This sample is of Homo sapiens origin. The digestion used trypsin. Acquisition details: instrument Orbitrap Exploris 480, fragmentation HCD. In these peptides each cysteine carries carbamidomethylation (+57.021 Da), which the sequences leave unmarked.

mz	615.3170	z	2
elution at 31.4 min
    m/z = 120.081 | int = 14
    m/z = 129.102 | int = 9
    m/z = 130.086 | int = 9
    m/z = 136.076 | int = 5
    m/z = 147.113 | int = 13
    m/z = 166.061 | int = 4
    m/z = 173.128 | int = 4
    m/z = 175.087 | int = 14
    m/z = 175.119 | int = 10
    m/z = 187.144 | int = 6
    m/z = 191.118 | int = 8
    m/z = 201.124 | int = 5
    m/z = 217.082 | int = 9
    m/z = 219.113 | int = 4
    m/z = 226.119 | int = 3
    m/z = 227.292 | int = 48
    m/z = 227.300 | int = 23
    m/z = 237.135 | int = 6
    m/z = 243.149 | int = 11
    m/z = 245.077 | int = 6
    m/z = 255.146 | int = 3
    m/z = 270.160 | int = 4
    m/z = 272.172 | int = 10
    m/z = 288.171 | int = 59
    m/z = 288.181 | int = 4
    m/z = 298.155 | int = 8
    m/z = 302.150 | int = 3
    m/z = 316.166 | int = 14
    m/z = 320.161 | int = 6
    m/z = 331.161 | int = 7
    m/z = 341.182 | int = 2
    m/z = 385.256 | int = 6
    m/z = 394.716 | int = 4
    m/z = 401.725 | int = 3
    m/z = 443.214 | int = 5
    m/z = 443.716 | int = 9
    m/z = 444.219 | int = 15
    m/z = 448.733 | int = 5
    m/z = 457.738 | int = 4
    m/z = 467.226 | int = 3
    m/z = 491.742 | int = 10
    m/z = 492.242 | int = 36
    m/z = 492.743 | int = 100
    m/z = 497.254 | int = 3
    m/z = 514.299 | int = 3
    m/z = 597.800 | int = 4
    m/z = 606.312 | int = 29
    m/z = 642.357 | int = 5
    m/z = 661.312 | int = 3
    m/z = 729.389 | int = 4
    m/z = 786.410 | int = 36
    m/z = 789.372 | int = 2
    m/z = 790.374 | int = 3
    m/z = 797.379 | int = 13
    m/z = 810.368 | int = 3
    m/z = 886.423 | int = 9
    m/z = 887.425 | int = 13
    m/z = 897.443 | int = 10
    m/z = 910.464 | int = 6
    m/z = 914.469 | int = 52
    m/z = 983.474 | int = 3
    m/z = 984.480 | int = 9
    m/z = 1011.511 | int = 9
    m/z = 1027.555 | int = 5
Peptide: FATLYSTRDR
Match confidence: 90%
Elemental formula: C54H84N16O17
Share of listed intensity explained: 15%
Cleavages seen: 4 of 9
Taxon: Homo sapiens
Annotated peaks: Imm-F 120.081, Imm-Y 136.076, y1 175.119, a2 191.118, b2 219.113, b3-H2O 302.150, b3 320.161, y8-H2O++ 497.254, precursor-H2O++ 606.312, y6 797.379, y7 910.464, y8 1011.511